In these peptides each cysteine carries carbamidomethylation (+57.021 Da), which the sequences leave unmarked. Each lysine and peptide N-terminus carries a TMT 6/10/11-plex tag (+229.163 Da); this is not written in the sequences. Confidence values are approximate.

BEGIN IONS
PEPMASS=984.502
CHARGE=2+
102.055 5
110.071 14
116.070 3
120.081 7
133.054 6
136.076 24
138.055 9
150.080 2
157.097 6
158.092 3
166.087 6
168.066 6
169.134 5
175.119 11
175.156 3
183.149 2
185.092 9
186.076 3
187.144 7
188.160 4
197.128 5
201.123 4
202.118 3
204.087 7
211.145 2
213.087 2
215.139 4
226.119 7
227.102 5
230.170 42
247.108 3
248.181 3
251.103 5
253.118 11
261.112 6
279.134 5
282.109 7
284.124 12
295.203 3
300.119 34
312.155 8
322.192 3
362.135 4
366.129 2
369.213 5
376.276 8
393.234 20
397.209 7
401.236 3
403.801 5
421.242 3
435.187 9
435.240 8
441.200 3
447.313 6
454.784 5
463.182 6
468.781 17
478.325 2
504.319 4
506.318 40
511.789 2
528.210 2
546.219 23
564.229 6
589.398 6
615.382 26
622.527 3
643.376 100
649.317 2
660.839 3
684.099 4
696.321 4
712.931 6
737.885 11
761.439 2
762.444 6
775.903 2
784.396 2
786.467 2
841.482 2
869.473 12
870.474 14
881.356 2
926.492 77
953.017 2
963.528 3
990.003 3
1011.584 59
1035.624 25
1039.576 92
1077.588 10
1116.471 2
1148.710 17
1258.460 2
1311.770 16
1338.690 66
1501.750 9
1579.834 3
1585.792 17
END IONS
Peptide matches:
1) YLHPEGLPSDYTISF (confidence 99%)
Mods: only the fixed ones | Molecular formula: C90[13C]4H135N18[15N]O27 | Share of listed intensity explained: 66% | Backbone bonds with an ion: 10 of 14 | Organism: Homo sapiens | Observed mass: 1966.989 Da | Stretches of unproven order: P4-E5, P8-D10, T12-I13
Explained peaks: imm E = 102.055 | imm H = 110.071 | imm F = 120.081 | imm Y = 136.076 | int. PS-CO = 157.097 | y1 = 166.087 | int. LP-CO = 183.149 | int. PS = 185.092 | int. TI-CO = 187.144 | int. TI-H2O = 197.128 | int. IS = 201.123 | int. LP = 211.145 | int. TI = 215.139 | int. PE = 227.102 | whole tag = 230.170 | y2 = 253.118 | int. PSD-H2O = 282.109 | int. PEG = 284.124 | int. PSD = 300.119 | int. SDY = 366.129 | b1 = 393.234 | int. PEGL = 397.209 | int. PSDY = 463.182 | a2 = 478.325 | b2 = 506.318 | int. PSDYT = 564.229 | a3 = 615.382 | b3 = 643.376 | b10-H2O++ = 660.839 | a5 = 841.482 | b5 = 869.473 | b6 = 926.492 | a7 = 1011.584 | b7 = 1039.576 | b10 = 1338.690 | b11 = 1501.750

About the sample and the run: Species: Homo sapiens. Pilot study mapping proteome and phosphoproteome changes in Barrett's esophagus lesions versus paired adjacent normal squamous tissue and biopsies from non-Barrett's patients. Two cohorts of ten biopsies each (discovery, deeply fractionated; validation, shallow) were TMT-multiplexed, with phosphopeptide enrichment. The sample: material: esophageal biopsy; multiplexed: Barrett's esophagus, paired adjacent normal and non-Barrett's control biopsies. Proteolysis was carried out with trypsin. Which instrument? Q Exactive HF-X. Charge deconvolution was applied to those fragments whose charge was readable.